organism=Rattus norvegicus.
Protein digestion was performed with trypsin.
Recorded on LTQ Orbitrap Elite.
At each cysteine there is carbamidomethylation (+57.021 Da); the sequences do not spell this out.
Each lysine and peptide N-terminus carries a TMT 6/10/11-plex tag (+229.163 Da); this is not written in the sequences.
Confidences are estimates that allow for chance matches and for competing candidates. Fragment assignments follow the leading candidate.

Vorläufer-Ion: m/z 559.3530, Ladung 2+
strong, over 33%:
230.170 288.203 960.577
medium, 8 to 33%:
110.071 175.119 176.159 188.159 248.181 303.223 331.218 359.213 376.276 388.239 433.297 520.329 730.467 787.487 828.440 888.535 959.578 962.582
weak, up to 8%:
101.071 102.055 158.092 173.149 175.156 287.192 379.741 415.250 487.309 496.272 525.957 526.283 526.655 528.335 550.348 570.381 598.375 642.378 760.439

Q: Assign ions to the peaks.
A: 376.276 [y1 +K] | 433.297 [y2 +G] | 520.329 [y3 +S] | 730.467 [y5 +PL] | 787.487 [y6 +G] | 331.218 [b1 +T] | 388.239 [b2 +G] | 598.375 [b4 +PL] | 303.223 [a1] | 570.381 [a4] | 550.348 [p-H2O++] | 230.170 [cleaved tag]

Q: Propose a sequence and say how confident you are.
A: TGPLSGK
Reliability: 0.99

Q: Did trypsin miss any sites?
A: None present.

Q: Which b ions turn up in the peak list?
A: b1, b2 and b4.